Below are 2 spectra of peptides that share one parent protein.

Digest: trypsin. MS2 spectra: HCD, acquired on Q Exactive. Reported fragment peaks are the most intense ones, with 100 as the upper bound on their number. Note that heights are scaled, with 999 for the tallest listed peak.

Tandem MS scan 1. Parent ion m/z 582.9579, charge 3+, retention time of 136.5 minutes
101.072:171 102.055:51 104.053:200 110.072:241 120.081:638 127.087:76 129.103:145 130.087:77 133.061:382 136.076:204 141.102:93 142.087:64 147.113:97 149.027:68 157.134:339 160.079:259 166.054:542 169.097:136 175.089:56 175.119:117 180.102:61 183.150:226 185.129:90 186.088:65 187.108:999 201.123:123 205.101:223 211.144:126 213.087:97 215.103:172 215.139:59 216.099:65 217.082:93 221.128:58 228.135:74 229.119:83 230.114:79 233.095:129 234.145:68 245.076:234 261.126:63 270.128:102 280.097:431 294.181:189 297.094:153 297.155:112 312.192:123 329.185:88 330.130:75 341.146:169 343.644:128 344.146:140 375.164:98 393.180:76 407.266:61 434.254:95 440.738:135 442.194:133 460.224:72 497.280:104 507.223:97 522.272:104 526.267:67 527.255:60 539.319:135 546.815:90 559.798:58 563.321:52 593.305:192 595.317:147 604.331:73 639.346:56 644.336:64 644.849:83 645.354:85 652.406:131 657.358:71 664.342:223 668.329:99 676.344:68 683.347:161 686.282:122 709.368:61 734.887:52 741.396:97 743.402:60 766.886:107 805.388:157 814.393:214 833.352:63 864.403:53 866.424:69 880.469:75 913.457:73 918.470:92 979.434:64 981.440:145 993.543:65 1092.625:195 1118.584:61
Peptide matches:
#1 DVDEVASLLHTSVM(ox)SK (0.99)
What each peak is: 147.11 is y1; 234.15 is y2; 668.33 is y6; 805.39 is y7; 918.47 is y8; 1118.58 is y10; 559.80 is y10²⁺; 595.32 is y11²⁺; 644.85 is y12²⁺; 709.37 is y13²⁺; 766.89 is y14²⁺; 215.10 is b2; 330.13 is b3; 129.10 is y1-H2O; 130.09 is y1-NH3; 604.33 is y6-CH4SO; 563.32 is y11-CH4SO²⁺; 734.89 is y14-CH4SO²⁺; 187.11 is a2; 344.15 is int VDE; 102.06 is immonium E; 104.05 is immonium M; 110.07 is immonium H; 645.35 is y12²⁺ 13C

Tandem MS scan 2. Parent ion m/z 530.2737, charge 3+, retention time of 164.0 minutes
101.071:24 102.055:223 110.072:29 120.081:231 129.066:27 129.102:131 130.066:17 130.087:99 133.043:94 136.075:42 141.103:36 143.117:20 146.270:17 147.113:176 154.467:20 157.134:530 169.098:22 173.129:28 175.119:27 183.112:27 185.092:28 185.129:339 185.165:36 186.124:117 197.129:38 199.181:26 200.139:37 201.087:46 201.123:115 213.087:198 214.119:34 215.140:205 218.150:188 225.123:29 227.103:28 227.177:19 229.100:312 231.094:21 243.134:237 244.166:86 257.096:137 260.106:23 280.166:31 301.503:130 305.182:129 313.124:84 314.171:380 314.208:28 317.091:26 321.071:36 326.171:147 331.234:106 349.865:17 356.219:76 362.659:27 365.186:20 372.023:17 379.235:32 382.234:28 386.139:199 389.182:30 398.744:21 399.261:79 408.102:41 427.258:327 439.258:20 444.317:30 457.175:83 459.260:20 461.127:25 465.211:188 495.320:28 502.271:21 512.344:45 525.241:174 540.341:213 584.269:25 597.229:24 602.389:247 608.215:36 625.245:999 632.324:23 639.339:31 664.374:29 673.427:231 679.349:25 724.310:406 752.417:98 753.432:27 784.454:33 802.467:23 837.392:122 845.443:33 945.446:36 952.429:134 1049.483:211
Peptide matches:
#1 ALEILPDLVC(cam)C(cam)SAK (0.99)
What each peak is: 147.11 is y1; 218.15 is y2; 305.18 is y3; 465.21 is y4; 625.25 is y5; 313.12 is y5²⁺; 724.31 is y6; 362.66 is y6²⁺; 837.39 is y7; 952.43 is y8; 1049.48 is y9; 525.24 is y9²⁺; 185.13 is b2; 314.17 is b3; 427.26 is b4; 540.34 is b5; 752.42 is b7; 129.10 is y1-H2O; 130.09 is y1-NH3; 200.14 is y2-H2O; 201.12 is y2-NH3; 608.22 is y5-NH3; 157.13 is a2; 399.26 is a4; 512.34 is a5; 185.09 is int PD-CO; 199.18 is int IL-CO; 213.09 is int PD; 215.14 is int LE-CO; 225.12 is int LE-H2O; 227.18 is int IL; 243.13 is int LE; 260.11 is int VC(cam); 321.07 is int C(cam)C(cam); 326.17 is int LPD; 356.22 is int LEI; 408.10 is int C(cam)C(cam)S; 439.26 is int ILPD; 102.06 is immonium E; 133.04 is immonium C(cam)

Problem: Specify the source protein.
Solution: T-complex protein 1 subunit theta (CCT8, Q6EE31, Gallus gallus).

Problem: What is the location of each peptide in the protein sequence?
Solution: ALEILPDLVCCSAK (139-152), DVDEVASLLHTSVMSK (156-171).

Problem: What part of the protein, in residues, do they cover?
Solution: A total of 30 of 548 residues (5%).